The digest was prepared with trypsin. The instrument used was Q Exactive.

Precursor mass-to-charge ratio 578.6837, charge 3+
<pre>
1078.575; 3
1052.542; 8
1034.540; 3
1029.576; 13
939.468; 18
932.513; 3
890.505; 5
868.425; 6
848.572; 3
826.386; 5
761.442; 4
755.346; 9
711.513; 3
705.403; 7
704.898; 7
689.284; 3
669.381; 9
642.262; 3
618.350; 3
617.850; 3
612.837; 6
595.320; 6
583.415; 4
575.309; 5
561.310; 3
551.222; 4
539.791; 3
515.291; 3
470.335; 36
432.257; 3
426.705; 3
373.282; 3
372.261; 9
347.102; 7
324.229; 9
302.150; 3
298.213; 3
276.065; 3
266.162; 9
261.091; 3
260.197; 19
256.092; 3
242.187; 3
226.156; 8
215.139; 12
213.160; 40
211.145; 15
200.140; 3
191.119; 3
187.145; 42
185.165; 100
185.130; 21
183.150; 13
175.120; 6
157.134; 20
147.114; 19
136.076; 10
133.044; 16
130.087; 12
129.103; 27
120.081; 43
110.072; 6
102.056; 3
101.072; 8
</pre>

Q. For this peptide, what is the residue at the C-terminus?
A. Lysine, written K.

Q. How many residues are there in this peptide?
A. It contains 15 residues.

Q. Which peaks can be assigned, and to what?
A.
- y1, 147.114
- y2, 260.197
- y3, 373.282
- y3++, 187.145
- y4, 470.335
- y5, 583.415
- y6, 711.513
- y7, 848.572
- y10++, 612.837
- y11++, 669.381
- y12++, 704.898
- y13++, 761.442
- b2, 213.160
- y1-H2O, 129.103
- y1-NH3, 130.087
- y2-H2O, 242.187
- a2, 185.165
- internal IA-CO, 157.134
- internal IP-CO, 183.150
- internal IA, 185.130
- internal IP, 211.145
- internal HK, 266.162
- internal IAL, 298.213
- internal IPL, 324.229
- E immonium, 102.056
- H immonium, 110.072
- C(cam) immonium, 133.044
- y12++ iso1, 705.403

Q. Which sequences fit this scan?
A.
1. LVIALC[Carbamidomethyl]SEHKIPLIK (confidence 99%)